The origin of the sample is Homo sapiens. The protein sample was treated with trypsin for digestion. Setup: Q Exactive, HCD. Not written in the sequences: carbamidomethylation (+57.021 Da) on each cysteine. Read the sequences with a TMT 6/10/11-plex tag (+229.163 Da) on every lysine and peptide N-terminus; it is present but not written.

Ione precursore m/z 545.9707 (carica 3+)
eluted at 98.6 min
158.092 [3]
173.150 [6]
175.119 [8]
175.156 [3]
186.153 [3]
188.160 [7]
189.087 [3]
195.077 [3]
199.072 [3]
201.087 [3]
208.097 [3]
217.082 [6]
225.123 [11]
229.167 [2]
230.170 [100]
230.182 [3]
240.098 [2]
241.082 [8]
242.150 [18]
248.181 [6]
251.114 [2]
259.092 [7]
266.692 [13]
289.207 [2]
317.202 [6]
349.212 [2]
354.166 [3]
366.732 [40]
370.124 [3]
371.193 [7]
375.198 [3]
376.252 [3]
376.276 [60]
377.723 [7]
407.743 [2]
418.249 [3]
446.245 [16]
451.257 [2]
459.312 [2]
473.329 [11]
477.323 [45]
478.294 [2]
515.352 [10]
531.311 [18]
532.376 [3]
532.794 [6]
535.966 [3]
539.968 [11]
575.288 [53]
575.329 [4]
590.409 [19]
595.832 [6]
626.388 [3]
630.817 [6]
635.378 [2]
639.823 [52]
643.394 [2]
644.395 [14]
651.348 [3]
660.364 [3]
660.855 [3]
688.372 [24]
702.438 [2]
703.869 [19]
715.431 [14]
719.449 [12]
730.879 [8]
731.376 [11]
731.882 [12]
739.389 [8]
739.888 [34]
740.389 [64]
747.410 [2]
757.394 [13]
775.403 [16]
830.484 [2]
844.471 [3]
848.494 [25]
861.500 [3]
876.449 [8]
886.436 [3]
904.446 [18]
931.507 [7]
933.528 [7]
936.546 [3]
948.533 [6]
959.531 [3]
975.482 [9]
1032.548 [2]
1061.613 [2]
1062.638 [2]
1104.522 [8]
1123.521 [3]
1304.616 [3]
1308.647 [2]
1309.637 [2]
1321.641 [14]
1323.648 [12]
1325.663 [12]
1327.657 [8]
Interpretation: SEELSEAERK
Confidence: 0.99
Calculated mass: 1634.8881 Da | Mass error: +1.3 ppm | Explained intensity: 47% | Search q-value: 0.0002 | Organism: Homo sapiens | Residues the ladder does not order: none
Fragment annotation: whole tag at 230.170 | y2^2 at 266.692 | a1 at 289.207 | b1 at 317.202 | y4^2 at 366.732 | y1 at 376.276 | a2 at 418.249 | b2 at 446.245 | y2-NH3 at 515.352 | y7^2 at 531.311 | y2 at 532.376 | prec-H2O^3 at 539.968 | b3 at 575.288 | y8^2 at 595.832 | b9^2 at 630.817 | y3-NH3 at 644.395 | y9-H2O^2 at 651.348 | b4 at 688.372 | y4-NH3 at 715.431 | a5 at 747.410 | b5-H2O at 757.394 | b5 at 775.403 | y5-NH3 at 844.471 | y5 at 861.500 | a6 at 876.449 | b6-H2O at 886.436 | b6 at 904.446 | y6-NH3 at 931.507 | y6 at 948.533 | b7 at 975.482 | y7 at 1061.613 | b8 at 1104.522